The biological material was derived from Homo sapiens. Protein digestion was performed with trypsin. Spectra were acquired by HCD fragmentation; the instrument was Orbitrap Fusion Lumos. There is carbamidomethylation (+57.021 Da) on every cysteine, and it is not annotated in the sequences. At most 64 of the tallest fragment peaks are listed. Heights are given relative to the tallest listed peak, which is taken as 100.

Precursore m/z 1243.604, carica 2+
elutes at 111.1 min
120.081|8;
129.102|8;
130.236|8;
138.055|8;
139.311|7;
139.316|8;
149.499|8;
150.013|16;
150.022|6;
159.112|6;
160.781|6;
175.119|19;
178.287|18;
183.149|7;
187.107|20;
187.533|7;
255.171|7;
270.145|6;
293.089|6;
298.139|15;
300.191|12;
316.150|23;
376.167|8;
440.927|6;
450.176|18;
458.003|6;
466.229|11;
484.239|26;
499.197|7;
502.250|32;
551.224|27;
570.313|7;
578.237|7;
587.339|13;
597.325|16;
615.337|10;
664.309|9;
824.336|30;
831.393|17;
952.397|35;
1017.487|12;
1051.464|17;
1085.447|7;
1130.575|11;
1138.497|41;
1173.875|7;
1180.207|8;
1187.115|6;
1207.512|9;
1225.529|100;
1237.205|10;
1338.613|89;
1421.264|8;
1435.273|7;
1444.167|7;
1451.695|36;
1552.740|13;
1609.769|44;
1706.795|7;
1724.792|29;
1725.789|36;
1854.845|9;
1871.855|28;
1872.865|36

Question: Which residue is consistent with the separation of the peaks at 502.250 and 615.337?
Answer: Observed difference: 113.087. Matching residue: leucine or isoleucine (L/I). Residue mass: 113.084.

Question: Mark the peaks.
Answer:
120.081,F immonium
159.112,a2
175.119,y1
187.107,b2
298.139,internal ISD-H2O
300.191,b3
316.150,internal ISD
450.176,y3
484.239,b5-H2O
502.250,b5
551.224,y4
587.339,a6
597.325,b6-H2O
615.337,b6
664.309,y5
824.336,y6
952.397,y7
1017.487,b10-H2O
1051.464,y8
1130.575,b11-H2O
1138.497,y9
1207.512,y10-H2O
1225.529,y10
1338.613,y11
1451.695,y12
1552.740,y13
1609.769,y14
1706.795,y15-H2O
1724.792,y15
1725.789,y15 13C
1854.845,y16-NH3
1871.855,y16
1872.865,y16 13C

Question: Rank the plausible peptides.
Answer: SVISDIFDGTIISSVQCLTCDR
Estimated confidence: firm, 99%

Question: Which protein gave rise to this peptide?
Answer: Ubiquitin carboxyl-terminal hydrolase 33 (USP33, Q8TEY7), residues 473 to 494.

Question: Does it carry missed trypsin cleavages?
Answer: It has none.

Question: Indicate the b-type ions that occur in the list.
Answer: b2, b3, b5 and b6.

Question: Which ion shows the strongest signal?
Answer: That's y10 at m/z 1225.529, in other words the last 10 residues (SSVQCLTCDR), charge 1+.